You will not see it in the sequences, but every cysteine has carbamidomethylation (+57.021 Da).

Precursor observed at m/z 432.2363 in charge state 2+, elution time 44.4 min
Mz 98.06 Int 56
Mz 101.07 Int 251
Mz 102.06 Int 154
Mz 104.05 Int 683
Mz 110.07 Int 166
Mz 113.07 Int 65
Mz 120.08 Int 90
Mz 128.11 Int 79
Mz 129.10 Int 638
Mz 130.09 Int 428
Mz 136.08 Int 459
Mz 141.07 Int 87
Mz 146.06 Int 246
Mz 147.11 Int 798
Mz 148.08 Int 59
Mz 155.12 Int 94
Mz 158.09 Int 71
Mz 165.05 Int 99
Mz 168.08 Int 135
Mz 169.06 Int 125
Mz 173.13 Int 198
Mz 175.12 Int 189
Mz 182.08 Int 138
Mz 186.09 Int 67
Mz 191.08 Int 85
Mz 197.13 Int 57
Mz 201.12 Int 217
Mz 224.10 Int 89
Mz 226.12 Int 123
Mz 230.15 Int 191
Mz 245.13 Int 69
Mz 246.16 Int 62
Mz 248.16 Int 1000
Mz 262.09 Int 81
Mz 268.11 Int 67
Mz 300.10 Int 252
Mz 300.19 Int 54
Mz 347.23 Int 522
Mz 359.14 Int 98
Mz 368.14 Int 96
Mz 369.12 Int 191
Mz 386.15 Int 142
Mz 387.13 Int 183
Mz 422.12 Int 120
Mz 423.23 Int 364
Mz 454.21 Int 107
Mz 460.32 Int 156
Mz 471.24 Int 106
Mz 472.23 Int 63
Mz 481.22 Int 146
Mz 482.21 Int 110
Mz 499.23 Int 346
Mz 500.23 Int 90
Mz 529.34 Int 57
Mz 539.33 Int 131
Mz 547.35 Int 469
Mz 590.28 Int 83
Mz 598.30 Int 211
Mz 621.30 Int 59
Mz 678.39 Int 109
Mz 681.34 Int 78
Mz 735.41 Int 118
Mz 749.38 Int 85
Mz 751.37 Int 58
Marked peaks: 147.11 (y1) | 248.16 (y2) | 347.23 (y3) | 460.32 (y4) | 547.35 (y5) | 678.39 (y6) | 735.41 (y7) | 186.09 (b2) | 129.10 (y1-H2O) | 130.09 (y1-NH3) | 230.15 (y2-H2O) | 529.34 (y5-H2O) | 168.08 (b2-H2O) | 169.06 (b2-NH3) | 300.10 (b3-NH3) | 386.15 (b4-H2O) | 387.13 (b4-NH3) | 499.23 (b5-H2O) | 598.30 (b6-H2O) | 101.07 (a1) | 158.09 (a2) | 423.23 (precursor-H2O^2+) | 173.13 (internal SI-CO) | 201.12 (internal SI) | 300.19 (internal SIV) | 104.05 (immonium M)
Proposed sequence: QGMSIVTK 99%
Error: -0.2 ppm
Matched intensity: 65%
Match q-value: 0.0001
Taxon: Bombyx mori
Residues whose order the peaks leave open: none

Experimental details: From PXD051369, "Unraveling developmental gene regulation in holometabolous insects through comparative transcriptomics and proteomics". Source organism: Bombyx mori. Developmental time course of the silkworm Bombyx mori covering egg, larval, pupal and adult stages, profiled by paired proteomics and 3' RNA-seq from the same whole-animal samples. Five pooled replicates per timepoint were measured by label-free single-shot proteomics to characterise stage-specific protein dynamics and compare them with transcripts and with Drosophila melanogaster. Sample conditions: material: whole animal; time: egg, freshly laid (white); stage: egg. The peptides result from digestion with trypsin. Peptides were fragmented with HCD and the spectra were recorded on Orbitrap Exploris 480.